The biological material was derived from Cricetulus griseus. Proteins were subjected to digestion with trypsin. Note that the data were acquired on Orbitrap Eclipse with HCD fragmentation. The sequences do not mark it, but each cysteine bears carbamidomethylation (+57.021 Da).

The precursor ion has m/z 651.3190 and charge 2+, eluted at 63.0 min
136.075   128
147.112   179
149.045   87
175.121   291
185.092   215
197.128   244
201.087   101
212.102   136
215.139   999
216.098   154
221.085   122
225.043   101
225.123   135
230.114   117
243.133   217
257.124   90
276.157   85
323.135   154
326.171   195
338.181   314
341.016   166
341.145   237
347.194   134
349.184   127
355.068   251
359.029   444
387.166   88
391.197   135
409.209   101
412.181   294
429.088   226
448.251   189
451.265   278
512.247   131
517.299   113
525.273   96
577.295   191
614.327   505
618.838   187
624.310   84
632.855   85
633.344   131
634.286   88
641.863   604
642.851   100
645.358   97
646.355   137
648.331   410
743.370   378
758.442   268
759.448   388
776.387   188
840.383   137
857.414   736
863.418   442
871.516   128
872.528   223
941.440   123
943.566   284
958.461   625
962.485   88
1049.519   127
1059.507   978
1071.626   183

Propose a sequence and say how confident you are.
1) ELTTNEYIYR: 0.99

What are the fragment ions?
| m/z | ion |
|---|---|
| 136.075 | immonium Y |
| 175.121 | y1 |
| 215.139 | a2 |
| 216.098 | int(TN) |
| 225.123 | b2-H2O |
| 243.133 | b2 |
| 326.171 | b3-H2O |
| 338.181 | y2 |
| 451.265 | y3 |
| 614.327 | y4 |
| 743.370 | y5 |
| 840.383 | y6-NH3 |
| 857.414 | y6 |
| 941.440 | y7-NH3 |
| 958.461 | y7 |
| 1059.507 | y8 |